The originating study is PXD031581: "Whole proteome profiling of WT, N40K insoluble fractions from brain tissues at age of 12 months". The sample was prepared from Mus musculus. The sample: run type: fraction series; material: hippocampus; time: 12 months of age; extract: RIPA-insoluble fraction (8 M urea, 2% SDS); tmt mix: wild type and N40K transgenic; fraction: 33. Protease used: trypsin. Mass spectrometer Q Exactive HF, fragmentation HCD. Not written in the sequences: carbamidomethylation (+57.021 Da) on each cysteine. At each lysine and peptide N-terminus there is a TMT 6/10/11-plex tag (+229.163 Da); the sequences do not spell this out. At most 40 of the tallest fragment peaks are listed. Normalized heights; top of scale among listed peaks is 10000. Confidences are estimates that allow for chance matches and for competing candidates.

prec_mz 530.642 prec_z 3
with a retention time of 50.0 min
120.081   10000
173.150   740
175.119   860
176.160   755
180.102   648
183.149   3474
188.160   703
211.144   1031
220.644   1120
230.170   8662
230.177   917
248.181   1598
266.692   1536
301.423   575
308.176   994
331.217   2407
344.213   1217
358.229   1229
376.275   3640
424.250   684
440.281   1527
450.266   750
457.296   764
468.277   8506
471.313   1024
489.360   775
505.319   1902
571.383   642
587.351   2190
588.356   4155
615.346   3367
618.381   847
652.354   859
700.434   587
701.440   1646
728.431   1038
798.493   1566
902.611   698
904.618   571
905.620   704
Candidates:
  THFLPLM(ox)EK (99%)
Mods: oxidation on M7
Monoisotopic mass: 1588.9053 Da
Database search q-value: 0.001
Source protein: Ryanodine receptor 2 (Ryr2, E9Q401)
Position in protein: 3316-3324
Residues the ladder does not order: P5-L6
Marked peaks: 376.275 y1, 505.319 y2, 652.354 y3, 331.217 b1, 468.277 b2, 615.346 b3, 308.176 b3^2, 728.431 b4, 588.356 y3-64, 701.440 y4-64, 798.493 y5-64, 450.266 b2-18, 440.281 a2, 587.351 a3, 700.434 a4, 183.149 internal-LP-28, 211.144 internal-LP, 120.081 imm. F, 230.170 whole tag